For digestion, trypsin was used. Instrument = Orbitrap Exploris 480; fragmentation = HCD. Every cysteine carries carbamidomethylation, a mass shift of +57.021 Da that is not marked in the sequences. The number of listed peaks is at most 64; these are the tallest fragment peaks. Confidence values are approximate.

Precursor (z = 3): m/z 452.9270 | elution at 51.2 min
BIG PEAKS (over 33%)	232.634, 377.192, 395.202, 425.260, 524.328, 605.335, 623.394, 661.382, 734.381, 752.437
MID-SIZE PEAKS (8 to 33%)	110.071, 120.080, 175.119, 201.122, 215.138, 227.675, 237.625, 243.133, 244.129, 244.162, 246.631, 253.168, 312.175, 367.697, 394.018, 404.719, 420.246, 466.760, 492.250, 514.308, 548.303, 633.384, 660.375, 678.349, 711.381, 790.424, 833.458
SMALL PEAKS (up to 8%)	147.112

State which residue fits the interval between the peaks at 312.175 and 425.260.
Here the gap is 113.085, a match for leucine or isoleucine (L/I) with its residue mass of 113.084.

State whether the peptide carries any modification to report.
Nope.

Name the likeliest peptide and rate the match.
#1 HGLSPLEVVLHR 99%

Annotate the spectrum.
110.07 (H immonium), 175.12 (y1), 201.12 (internal-LS), 215.14 (internal-LE-CO), 237.63 (b5-H2O++), 243.13 (internal-LE), 246.63 (b5++), 312.18 (y2), 367.70 (b7++), 377.19 (b4-H2O), 395.20 (b4), 425.26 (y3), 466.76 (b9++), 492.25 (b5), 524.33 (y4), 605.34 (b6), 623.39 (y5), 734.38 (b7), 752.44 (y6), 833.46 (b8)